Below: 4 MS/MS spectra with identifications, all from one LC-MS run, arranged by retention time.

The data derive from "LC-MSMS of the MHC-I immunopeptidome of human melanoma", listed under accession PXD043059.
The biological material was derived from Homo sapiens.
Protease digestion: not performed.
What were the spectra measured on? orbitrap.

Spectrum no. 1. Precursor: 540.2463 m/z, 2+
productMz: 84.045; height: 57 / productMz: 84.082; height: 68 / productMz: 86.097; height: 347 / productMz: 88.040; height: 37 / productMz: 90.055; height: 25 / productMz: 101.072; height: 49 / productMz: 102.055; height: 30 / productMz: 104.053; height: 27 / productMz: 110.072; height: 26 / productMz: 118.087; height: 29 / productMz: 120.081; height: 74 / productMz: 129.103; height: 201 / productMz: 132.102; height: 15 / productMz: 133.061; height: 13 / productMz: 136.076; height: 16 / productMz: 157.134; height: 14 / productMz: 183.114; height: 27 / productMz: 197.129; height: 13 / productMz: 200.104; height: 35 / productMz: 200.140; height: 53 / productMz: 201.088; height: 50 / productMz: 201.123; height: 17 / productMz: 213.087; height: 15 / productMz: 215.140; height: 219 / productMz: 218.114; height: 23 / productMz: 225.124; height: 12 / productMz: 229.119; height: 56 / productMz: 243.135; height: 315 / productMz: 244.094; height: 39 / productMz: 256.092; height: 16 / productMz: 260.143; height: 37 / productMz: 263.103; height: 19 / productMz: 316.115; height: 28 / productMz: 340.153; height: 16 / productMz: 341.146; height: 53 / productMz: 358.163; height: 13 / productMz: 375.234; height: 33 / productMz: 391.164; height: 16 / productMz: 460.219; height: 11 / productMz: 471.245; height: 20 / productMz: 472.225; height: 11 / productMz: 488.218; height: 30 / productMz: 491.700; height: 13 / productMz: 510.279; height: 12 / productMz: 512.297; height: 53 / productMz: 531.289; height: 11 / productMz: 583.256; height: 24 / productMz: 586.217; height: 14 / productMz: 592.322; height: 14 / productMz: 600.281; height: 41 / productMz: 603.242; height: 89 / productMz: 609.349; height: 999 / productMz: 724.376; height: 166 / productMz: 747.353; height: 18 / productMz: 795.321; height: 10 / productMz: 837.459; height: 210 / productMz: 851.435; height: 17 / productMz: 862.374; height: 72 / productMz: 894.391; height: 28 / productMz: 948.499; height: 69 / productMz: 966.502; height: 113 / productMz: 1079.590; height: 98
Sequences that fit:
- KMPDQFDQA, 0.90
Calculated mass: 1078.4753 Da; Mass error: +2.5 ppm; Backbone bonds with an ion: 6 of 8; Organism: Homo sapiens; Measured neutral mass: 1078.478 Da; Order taken from the database: K1-M2, P3-D4
Fragment assignments:
productMz: 84.045; height: 57; ion: immonium Q-17 / productMz: 84.082; height: 68; ion: immonium K-17 / productMz: 86.097; height: 347; ion: unknown / productMz: 88.040; height: 37; ion: immonium D / productMz: 90.055; height: 25; ion: y1 / productMz: 101.072; height: 49; ion: immonium Q / productMz: 102.055; height: 30; ion: unknown / productMz: 104.053; height: 27; ion: immonium M / productMz: 110.072; height: 26; ion: unknown / productMz: 118.087; height: 29; ion: unknown / productMz: 120.081; height: 74; ion: immonium F / productMz: 129.103; height: 201; ion: unknown / productMz: 132.102; height: 15; ion: unknown / productMz: 133.061; height: 13; ion: unknown / productMz: 136.076; height: 16; ion: unknown / productMz: 157.134; height: 14; ion: unknown / productMz: 183.114; height: 27; ion: unknown / productMz: 197.129; height: 13; ion: unknown / productMz: 200.104; height: 35; ion: y2-18 / productMz: 200.140; height: 53; ion: unknown / productMz: 201.088; height: 50; ion: y2-17 / productMz: 201.123; height: 17; ion: unknown / productMz: 213.087; height: 15; ion: unknown / productMz: 215.140; height: 219; ion: unknown / productMz: 218.114; height: 23; ion: y2 / productMz: 225.124; height: 12; ion: unknown / productMz: 229.119; height: 56; ion: unknown / productMz: 243.135; height: 315; ion: unknown / productMz: 244.094; height: 39; ion: unknown / productMz: 256.092; height: 16; ion: unknown / productMz: 260.143; height: 37; ion: b2 / productMz: 263.103; height: 19; ion: unknown / productMz: 316.115; height: 28; ion: y3-17 / productMz: 340.153; height: 16; ion: unknown / productMz: 341.146; height: 53; ion: unknown / productMz: 358.163; height: 13; ion: unknown / productMz: 375.234; height: 33; ion: unknown / productMz: 391.164; height: 16; ion: unknown / productMz: 460.219; height: 11; ion: unknown / productMz: 471.245; height: 20; ion: unknown / productMz: 472.225; height: 11; ion: b4 / productMz: 488.218; height: 30; ion: unknown / productMz: 491.700; height: 13; ion: unknown / productMz: 510.279; height: 12; ion: unknown / productMz: 512.297; height: 53; ion: unknown / productMz: 531.289; height: 11; ion: unknown / productMz: 583.256; height: 24; ion: b5-17 / productMz: 586.217; height: 14; ion: unknown / productMz: 592.322; height: 14; ion: unknown / productMz: 600.281; height: 41; ion: b5 / productMz: 603.242; height: 89; ion: unknown / productMz: 609.349; height: 999; ion: unknown / productMz: 724.376; height: 166; ion: unknown / productMz: 747.353; height: 18; ion: b6 / productMz: 795.321; height: 10; ion: unknown / productMz: 837.459; height: 210; ion: unknown / productMz: 851.435; height: 17; ion: unknown / productMz: 862.374; height: 72; ion: b7 / productMz: 894.391; height: 28; ion: unknown / productMz: 948.499; height: 69; ion: unknown / productMz: 966.502; height: 113; ion: unknown / productMz: 1079.590; height: 98; ion: unknown
Another precursor seems to contribute: IEIDPHRTV, charge 2, m/z 540.30; its peaks: 118.087 [y1], 243.135 [b2], 375.234 [y3], 471.245 [b4], 512.297 [y4], 609.349 [y5], 724.376 [y6], 837.459 [y7], 966.502 [y8]

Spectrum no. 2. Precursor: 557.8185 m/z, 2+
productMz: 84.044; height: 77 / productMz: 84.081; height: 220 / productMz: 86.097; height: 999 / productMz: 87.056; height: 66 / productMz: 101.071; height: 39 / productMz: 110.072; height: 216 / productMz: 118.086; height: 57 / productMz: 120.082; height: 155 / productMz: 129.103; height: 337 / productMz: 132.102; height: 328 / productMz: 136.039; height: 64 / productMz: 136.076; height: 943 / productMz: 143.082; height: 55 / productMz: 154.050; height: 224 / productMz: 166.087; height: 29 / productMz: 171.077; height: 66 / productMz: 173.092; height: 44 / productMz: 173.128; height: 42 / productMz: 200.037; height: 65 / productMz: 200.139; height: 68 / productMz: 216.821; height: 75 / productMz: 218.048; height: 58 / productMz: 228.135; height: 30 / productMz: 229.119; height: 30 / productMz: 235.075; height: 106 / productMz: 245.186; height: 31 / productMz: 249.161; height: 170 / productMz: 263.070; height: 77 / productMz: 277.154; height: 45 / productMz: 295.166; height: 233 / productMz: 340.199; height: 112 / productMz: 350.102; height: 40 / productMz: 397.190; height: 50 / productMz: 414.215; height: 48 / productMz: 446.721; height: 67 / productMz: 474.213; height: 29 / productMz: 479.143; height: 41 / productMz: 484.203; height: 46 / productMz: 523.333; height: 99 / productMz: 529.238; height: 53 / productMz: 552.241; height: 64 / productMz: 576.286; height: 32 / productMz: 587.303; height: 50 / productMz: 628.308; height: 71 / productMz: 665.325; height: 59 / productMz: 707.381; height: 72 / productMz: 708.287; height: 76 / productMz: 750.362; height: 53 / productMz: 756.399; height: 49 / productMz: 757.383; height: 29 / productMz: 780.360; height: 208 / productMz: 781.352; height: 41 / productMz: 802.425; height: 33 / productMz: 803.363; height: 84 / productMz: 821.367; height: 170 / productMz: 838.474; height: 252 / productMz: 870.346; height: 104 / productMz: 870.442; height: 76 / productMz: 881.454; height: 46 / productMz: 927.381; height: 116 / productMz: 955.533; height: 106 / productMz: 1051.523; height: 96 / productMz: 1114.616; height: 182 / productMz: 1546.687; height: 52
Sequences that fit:
- YLHDVKNIL, 0.99
Calculated mass: 1113.6182 Da; Mass error: +3.8 ppm; Backbone bonds with an ion: 7 of 8; Organism: Homo sapiens; Measured neutral mass: 1113.622 Da; Order taken from the database: Y1-L2
Fragment assignments:
productMz: 84.044; height: 77; ion: unknown / productMz: 84.081; height: 220; ion: immonium K-17 / productMz: 86.097; height: 999; ion: immonium L/I / productMz: 87.056; height: 66; ion: immonium N / productMz: 101.071; height: 39; ion: unknown / productMz: 110.072; height: 216; ion: immonium H / productMz: 118.086; height: 57; ion: unknown / productMz: 120.082; height: 155; ion: unknown / productMz: 129.103; height: 337; ion: unknown / productMz: 132.102; height: 328; ion: y1 / productMz: 136.039; height: 64; ion: unknown / productMz: 136.076; height: 943; ion: immonium Y / productMz: 143.082; height: 55; ion: unknown / productMz: 154.050; height: 224; ion: unknown / productMz: 166.087; height: 29; ion: unknown / productMz: 171.077; height: 66; ion: unknown / productMz: 173.092; height: 44; ion: unknown / productMz: 173.128; height: 42; ion: unknown / productMz: 200.037; height: 65; ion: unknown / productMz: 200.139; height: 68; ion: internal NI-28 / productMz: 216.821; height: 75; ion: unknown / productMz: 218.048; height: 58; ion: unknown / productMz: 228.135; height: 30; ion: internal NI / productMz: 229.119; height: 30; ion: unknown / productMz: 235.075; height: 106; ion: unknown / productMz: 245.186; height: 31; ion: y2 / productMz: 249.161; height: 170; ion: a2 / productMz: 263.070; height: 77; ion: unknown / productMz: 277.154; height: 45; ion: b2 / productMz: 295.166; height: 233; ion: unknown / productMz: 340.199; height: 112; ion: unknown / productMz: 350.102; height: 40; ion: unknown / productMz: 397.190; height: 50; ion: unknown / productMz: 414.215; height: 48; ion: b3 / productMz: 446.721; height: 67; ion: unknown / productMz: 474.213; height: 29; ion: unknown / productMz: 479.143; height: 41; ion: unknown / productMz: 484.203; height: 46; ion: unknown / productMz: 523.333; height: 99; ion: unknown / productMz: 529.238; height: 53; ion: b4 / productMz: 552.241; height: 64; ion: unknown / productMz: 576.286; height: 32; ion: unknown / productMz: 587.303; height: 50; ion: unknown / productMz: 628.308; height: 71; ion: b5 / productMz: 665.325; height: 59; ion: unknown / productMz: 707.381; height: 72; ion: unknown / productMz: 708.287; height: 76; ion: unknown / productMz: 750.362; height: 53; ion: unknown / productMz: 756.399; height: 49; ion: b6 / productMz: 757.383; height: 29; ion: unknown / productMz: 780.360; height: 208; ion: unknown / productMz: 781.352; height: 41; ion: unknown / productMz: 802.425; height: 33; ion: unknown / productMz: 803.363; height: 84; ion: unknown / productMz: 821.367; height: 170; ion: unknown / productMz: 838.474; height: 252; ion: y7 / productMz: 870.346; height: 104; ion: unknown / productMz: 870.442; height: 76; ion: b7 / productMz: 881.454; height: 46; ion: unknown / productMz: 927.381; height: 116; ion: unknown / productMz: 955.533; height: 106; ion: unknown / productMz: 1051.523; height: 96; ion: unknown / productMz: 1114.616; height: 182; ion: unknown / productMz: 1546.687; height: 52; ion: unknown
Another precursor seems to contribute: SM(ox)DEKTLYL, charge 2, m/z 558.27; its peaks: 235.075 [b2], 295.166 [y2], 350.102 [b3], 479.143 [b4], 708.287 [b6], 821.367 [b7], 881.454 [y7]

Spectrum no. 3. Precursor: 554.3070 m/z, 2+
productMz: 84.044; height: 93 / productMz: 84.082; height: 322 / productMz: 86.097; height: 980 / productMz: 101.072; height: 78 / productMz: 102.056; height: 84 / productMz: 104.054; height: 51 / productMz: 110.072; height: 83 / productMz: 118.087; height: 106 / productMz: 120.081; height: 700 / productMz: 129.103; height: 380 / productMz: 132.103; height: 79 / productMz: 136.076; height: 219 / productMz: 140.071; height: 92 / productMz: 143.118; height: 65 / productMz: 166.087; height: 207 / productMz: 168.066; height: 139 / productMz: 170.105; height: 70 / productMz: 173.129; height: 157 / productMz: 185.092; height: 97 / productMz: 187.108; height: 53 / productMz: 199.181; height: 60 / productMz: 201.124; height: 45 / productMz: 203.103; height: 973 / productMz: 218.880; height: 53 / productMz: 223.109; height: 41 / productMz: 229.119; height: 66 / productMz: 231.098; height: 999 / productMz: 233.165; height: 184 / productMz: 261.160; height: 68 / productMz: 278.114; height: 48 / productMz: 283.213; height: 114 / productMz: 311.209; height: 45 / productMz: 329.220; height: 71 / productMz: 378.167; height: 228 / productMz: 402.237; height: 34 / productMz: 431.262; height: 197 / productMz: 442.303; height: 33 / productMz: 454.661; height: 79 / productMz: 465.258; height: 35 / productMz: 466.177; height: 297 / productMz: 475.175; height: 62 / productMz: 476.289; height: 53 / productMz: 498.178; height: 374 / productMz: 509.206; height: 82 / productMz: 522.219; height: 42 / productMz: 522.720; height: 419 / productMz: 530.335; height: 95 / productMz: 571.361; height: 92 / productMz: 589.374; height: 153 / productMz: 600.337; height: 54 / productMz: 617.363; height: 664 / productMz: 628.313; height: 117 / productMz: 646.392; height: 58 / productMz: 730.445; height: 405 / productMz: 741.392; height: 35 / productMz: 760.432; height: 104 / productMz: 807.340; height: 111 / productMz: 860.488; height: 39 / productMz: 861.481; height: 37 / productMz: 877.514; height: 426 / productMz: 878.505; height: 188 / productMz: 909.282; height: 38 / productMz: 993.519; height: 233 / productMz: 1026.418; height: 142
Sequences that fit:
- TEFLSKLGNV, 0.99
Calculated mass: 1106.5972 Da; Mass error: +2.0 ppm; Backbone bonds with an ion: 6 of 9; Organism: Homo sapiens; Measured neutral mass: 1106.599 Da; Order taken from the database: T1-E2, L7-N9
Fragment assignments:
productMz: 84.044; height: 93; ion: immonium E-18 / productMz: 84.082; height: 322; ion: immonium K-17 / productMz: 86.097; height: 980; ion: immonium L/I / productMz: 101.072; height: 78; ion: unknown / productMz: 102.056; height: 84; ion: immonium E / productMz: 104.054; height: 51; ion: unknown / productMz: 110.072; height: 83; ion: unknown / productMz: 118.087; height: 106; ion: y1 / productMz: 120.081; height: 700; ion: immonium F / productMz: 129.103; height: 380; ion: unknown / productMz: 132.103; height: 79; ion: unknown / productMz: 136.076; height: 219; ion: unknown / productMz: 140.071; height: 92; ion: unknown / productMz: 143.118; height: 65; ion: unknown / productMz: 166.087; height: 207; ion: unknown / productMz: 168.066; height: 139; ion: unknown / productMz: 170.105; height: 70; ion: unknown / productMz: 173.129; height: 157; ion: internal LS-28 / productMz: 185.092; height: 97; ion: unknown / productMz: 187.108; height: 53; ion: unknown / productMz: 199.181; height: 60; ion: unknown / productMz: 201.124; height: 45; ion: internal LS / productMz: 203.103; height: 973; ion: a2 / productMz: 218.880; height: 53; ion: unknown / productMz: 223.109; height: 41; ion: unknown / productMz: 229.119; height: 66; ion: unknown / productMz: 231.098; height: 999; ion: b2 / productMz: 233.165; height: 184; ion: internal FL-28 / productMz: 261.160; height: 68; ion: internal FL / productMz: 278.114; height: 48; ion: unknown / productMz: 283.213; height: 114; ion: unknown / productMz: 311.209; height: 45; ion: internal LSK-18 / productMz: 329.220; height: 71; ion: internal LSK / productMz: 378.167; height: 228; ion: b3 / productMz: 402.237; height: 34; ion: y4 / productMz: 431.262; height: 197; ion: unknown / productMz: 442.303; height: 33; ion: internal LSKL / productMz: 454.661; height: 79; ion: unknown / productMz: 465.258; height: 35; ion: unknown / productMz: 466.177; height: 297; ion: unknown / productMz: 475.175; height: 62; ion: unknown / productMz: 476.289; height: 53; ion: internal FLSK / productMz: 498.178; height: 374; ion: unknown / productMz: 509.206; height: 82; ion: unknown / productMz: 522.219; height: 42; ion: unknown / productMz: 522.720; height: 419; ion: unknown / productMz: 530.335; height: 95; ion: y5 / productMz: 571.361; height: 92; ion: unknown / productMz: 589.374; height: 153; ion: unknown / productMz: 600.337; height: 54; ion: y6-17 / productMz: 617.363; height: 664; ion: y6 / productMz: 628.313; height: 117; ion: unknown / productMz: 646.392; height: 58; ion: unknown / productMz: 730.445; height: 405; ion: y7 / productMz: 741.392; height: 35; ion: unknown / productMz: 760.432; height: 104; ion: unknown / productMz: 807.340; height: 111; ion: unknown / productMz: 860.488; height: 39; ion: y8-17 / productMz: 861.481; height: 37; ion: unknown / productMz: 877.514; height: 426; ion: y8 / productMz: 878.505; height: 188; ion: unknown / productMz: 909.282; height: 38; ion: unknown / productMz: 993.519; height: 233; ion: unknown / productMz: 1026.418; height: 142; ion: unknown

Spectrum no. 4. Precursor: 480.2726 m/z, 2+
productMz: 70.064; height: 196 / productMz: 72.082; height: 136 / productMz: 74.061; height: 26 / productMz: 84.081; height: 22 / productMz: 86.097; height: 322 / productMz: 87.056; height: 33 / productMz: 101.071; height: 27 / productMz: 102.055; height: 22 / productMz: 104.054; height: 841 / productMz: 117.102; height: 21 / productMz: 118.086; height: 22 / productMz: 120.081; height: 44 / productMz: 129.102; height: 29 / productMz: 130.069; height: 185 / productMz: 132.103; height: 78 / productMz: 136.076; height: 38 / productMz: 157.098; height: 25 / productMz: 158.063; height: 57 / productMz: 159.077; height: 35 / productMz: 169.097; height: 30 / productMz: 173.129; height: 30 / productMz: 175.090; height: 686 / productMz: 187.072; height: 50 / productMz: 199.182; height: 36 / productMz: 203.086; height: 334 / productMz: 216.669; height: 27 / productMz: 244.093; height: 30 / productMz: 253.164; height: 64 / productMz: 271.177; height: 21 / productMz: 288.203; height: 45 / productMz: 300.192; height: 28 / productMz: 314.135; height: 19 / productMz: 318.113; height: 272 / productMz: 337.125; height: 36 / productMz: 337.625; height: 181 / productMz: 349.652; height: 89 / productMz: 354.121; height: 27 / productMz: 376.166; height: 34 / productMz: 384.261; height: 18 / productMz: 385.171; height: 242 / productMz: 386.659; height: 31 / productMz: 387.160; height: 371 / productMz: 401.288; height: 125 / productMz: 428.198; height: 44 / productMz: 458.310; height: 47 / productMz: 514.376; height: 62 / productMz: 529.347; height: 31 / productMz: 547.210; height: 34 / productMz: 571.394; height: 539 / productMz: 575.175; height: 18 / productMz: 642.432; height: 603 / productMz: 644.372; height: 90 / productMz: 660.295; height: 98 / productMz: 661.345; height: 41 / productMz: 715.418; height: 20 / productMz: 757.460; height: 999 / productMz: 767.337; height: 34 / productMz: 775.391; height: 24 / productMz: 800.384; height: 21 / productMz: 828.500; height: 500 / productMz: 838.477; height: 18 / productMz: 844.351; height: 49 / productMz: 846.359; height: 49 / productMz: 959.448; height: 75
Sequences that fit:
- MADAGILRL, 0.99
Calculated mass: 958.5270 Da; Mass error: +3.8 ppm; Backbone bonds with an ion: 8 of 8; Organism: Homo sapiens; Measured neutral mass: 958.531 Da; Order taken from the database: none
Fragment assignments:
productMz: 70.064; height: 196; ion: unknown / productMz: 72.082; height: 136; ion: unknown / productMz: 74.061; height: 26; ion: unknown / productMz: 84.081; height: 22; ion: unknown / productMz: 86.097; height: 322; ion: immonium L/I / productMz: 87.056; height: 33; ion: unknown / productMz: 101.071; height: 27; ion: unknown / productMz: 102.055; height: 22; ion: unknown / productMz: 104.054; height: 841; ion: immonium M / productMz: 117.102; height: 21; ion: unknown / productMz: 118.086; height: 22; ion: unknown / productMz: 120.081; height: 44; ion: unknown / productMz: 129.102; height: 29; ion: unknown / productMz: 130.069; height: 185; ion: unknown / productMz: 132.103; height: 78; ion: y1 / productMz: 136.076; height: 38; ion: unknown / productMz: 157.098; height: 25; ion: unknown / productMz: 158.063; height: 57; ion: unknown / productMz: 159.077; height: 35; ion: internal AD-28 / productMz: 169.097; height: 30; ion: unknown / productMz: 173.129; height: 30; ion: unknown / productMz: 175.090; height: 686; ion: a2 / productMz: 187.072; height: 50; ion: internal AD / productMz: 199.182; height: 36; ion: unknown / productMz: 203.086; height: 334; ion: b2 / productMz: 216.669; height: 27; ion: unknown / productMz: 244.093; height: 30; ion: internal DAG / productMz: 253.164; height: 64; ion: unknown / productMz: 271.177; height: 21; ion: y2-17 / productMz: 288.203; height: 45; ion: y2 / productMz: 300.192; height: 28; ion: unknown / productMz: 314.135; height: 19; ion: unknown / productMz: 318.113; height: 272; ion: b3 / productMz: 337.125; height: 36; ion: unknown / productMz: 337.625; height: 181; ion: unknown / productMz: 349.652; height: 89; ion: unknown / productMz: 354.121; height: 27; ion: unknown / productMz: 376.166; height: 34; ion: unknown / productMz: 384.261; height: 18; ion: y3-17 / productMz: 385.171; height: 242; ion: unknown / productMz: 386.659; height: 31; ion: unknown / productMz: 387.160; height: 371; ion: unknown / productMz: 401.288; height: 125; ion: y3 / productMz: 428.198; height: 44; ion: unknown / productMz: 458.310; height: 47; ion: unknown / productMz: 514.376; height: 62; ion: y4 / productMz: 529.347; height: 31; ion: unknown / productMz: 547.210; height: 34; ion: unknown / productMz: 571.394; height: 539; ion: y5 / productMz: 575.175; height: 18; ion: unknown / productMz: 642.432; height: 603; ion: y6 / productMz: 644.372; height: 90; ion: unknown / productMz: 660.295; height: 98; ion: unknown / productMz: 661.345; height: 41; ion: unknown / productMz: 715.418; height: 20; ion: unknown / productMz: 757.460; height: 999; ion: y7 / productMz: 767.337; height: 34; ion: unknown / productMz: 775.391; height: 24; ion: unknown / productMz: 800.384; height: 21; ion: unknown / productMz: 828.500; height: 500; ion: y8 / productMz: 838.477; height: 18; ion: unknown / productMz: 844.351; height: 49; ion: unknown / productMz: 846.359; height: 49; ion: unknown / productMz: 959.448; height: 75; ion: unknown